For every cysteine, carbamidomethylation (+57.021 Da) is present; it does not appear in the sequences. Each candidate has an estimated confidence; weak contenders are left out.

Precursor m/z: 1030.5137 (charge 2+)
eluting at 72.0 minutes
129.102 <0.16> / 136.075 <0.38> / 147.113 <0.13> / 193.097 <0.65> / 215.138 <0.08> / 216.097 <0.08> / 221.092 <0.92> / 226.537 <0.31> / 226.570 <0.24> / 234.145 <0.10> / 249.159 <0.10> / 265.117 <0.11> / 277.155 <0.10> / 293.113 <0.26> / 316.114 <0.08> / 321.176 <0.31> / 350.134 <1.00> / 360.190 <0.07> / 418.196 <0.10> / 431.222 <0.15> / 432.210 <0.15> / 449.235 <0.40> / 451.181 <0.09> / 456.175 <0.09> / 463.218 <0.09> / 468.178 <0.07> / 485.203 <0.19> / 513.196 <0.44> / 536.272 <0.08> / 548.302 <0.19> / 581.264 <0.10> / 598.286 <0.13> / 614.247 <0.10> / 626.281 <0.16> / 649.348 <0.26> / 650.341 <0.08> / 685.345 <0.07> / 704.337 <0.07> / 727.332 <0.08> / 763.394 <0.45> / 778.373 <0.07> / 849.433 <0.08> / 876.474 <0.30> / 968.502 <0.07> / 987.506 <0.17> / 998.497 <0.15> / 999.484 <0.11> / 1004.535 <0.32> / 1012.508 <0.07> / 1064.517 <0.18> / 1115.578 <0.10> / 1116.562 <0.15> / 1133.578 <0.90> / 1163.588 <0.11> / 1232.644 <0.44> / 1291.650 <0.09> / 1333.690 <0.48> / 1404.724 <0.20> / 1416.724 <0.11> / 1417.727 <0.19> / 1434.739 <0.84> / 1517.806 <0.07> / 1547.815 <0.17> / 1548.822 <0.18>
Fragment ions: 129.102 y1-18; 136.075 Y immonium; 147.113 y1; 193.097 a2; 215.138 internal IT; 216.097 internal NT; 221.092 b2; 234.145 y2; 249.159 internal YI-28; 265.117 internal YE-28; 277.155 internal YI; 293.113 internal YE; 321.176 y3; 350.134 b3; 431.222 y4-18; 432.210 y4-17; 449.235 y4; 456.175 internal YEY; 485.203 a4; 513.196 b4; 548.302 y5; 598.286 a5; 626.281 b5; 649.348 y6; 727.332 b6; 763.394 y7; 876.474 y8; 987.506 y9-17; 1004.535 y9; 1115.578 y10-18; 1116.562 y10-17; 1133.578 y10; 1232.644 y11; 1333.690 y12; 1416.724 y13-18; 1417.727 y13-17; 1434.739 y13; 1547.815 y14; 1548.822 y14 iso1
Peptide candidates: {"GYEYITTVEQLNTVQSSK": "secure"}
Mods: none
Chemical formula: C90H142N22O33
Calculated monoisotopic mass: 2059.0110 Da
Precursor mass error: +0.9 ppm
Matched intensity: 81%
Backbone bonds with an ion: 16 of 17
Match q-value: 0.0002
Neutral mass: 2059.013 Da
Order taken from the database: G1-Y2

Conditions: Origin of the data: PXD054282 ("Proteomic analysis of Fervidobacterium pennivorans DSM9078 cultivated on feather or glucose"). Sample species: Fervidobacterium pennivorans DSM 9078. The sample: strain: DSM 9078; genome: CP003260. The protease used was trypsin. Mass spectrometer used: Orbitrap Exploris 480.